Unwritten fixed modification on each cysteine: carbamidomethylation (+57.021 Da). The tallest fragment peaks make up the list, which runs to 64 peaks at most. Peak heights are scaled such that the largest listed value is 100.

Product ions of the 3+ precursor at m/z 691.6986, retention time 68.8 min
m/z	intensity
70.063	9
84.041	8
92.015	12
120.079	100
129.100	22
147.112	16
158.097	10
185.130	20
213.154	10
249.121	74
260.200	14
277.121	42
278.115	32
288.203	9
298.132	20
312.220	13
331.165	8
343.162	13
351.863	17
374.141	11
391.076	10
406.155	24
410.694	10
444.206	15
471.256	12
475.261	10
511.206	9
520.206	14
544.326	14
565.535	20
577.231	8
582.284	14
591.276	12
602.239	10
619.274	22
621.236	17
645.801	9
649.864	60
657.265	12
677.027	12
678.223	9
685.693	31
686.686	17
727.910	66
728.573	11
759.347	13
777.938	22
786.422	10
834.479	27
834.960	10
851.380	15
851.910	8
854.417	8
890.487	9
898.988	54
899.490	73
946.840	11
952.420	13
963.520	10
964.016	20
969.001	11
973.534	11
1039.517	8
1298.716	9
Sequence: FEENVGVPDLKEDQ[Deamidated]VLIK, probability 0.80
Precursor neutral mass: 2072.074 Da
Fragment ions:
m/z 70.063: immonium P
m/z 120.079: immonium F
m/z 147.112: y1
m/z 249.121: a2
m/z 260.200: y2
m/z 277.121: b2
m/z 343.162: int. ENV
m/z 406.155: b3
m/z 520.206: b4
m/z 591.276: a5
m/z 602.239: b5-NH3
m/z 619.274: b5
m/z 649.864: y11++
m/z 685.693: precursor-H2O+++
m/z 727.910: y13++
m/z 834.479: y15++
m/z 854.417: b8-H2O
m/z 890.487: y16-NH3++
m/z 898.988: y16++
m/z 899.490: y16++ isotope
m/z 963.520: y17++
m/z 964.016: y17++ isotope
m/z 1298.716: y11

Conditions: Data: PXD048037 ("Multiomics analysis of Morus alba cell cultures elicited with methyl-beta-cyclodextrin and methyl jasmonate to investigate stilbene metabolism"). Sample organism: Morus alba. Conditions of this sample: material: suspension culture cells; extract: total protein, phenol extraction, tryptic digest; time: 72 h. The digest was prepared with trypsin. Acquisition details: instrument 6550 iFunnel Q-TOF LC/MS, fragmentation CID.